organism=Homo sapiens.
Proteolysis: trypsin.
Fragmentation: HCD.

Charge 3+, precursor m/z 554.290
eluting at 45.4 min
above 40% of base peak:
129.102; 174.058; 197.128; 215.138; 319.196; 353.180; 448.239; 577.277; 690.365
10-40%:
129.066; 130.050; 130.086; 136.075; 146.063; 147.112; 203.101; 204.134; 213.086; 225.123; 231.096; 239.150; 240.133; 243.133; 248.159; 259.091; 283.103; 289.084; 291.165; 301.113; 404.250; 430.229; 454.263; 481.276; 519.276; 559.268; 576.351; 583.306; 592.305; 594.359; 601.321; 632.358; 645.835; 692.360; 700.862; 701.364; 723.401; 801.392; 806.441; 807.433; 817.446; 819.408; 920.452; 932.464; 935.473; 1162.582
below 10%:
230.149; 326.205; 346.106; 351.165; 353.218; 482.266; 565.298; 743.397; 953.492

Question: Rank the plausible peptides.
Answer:
- EIQKLETELQ[Deamidated]EATK: firm

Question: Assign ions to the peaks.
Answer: y1-H2O 129.102, y1-NH3 130.086, y1 147.112, int. ET-CO 203.101, int. ET-H2O 213.086, a2 215.138, b2-H2O 225.123, y2-H2O 230.149, int. ET 231.096, b2 243.133, y2 248.159, int. Q[Deamidated]E 259.091, y3 319.196, b3-H2O 353.180, y4-H2O 430.229, y4 448.239, b4-H2O 481.276, y5-H2O 559.268, y5 577.277, b5-H2O 594.359, y11^2 645.835, y6 690.365, y12-H2O^2 700.862, y12-NH3^2 701.364, b6-H2O 723.401, y7-H2O 801.392, y7 819.408, y8 920.452, b8-H2O 953.492, y10 1162.582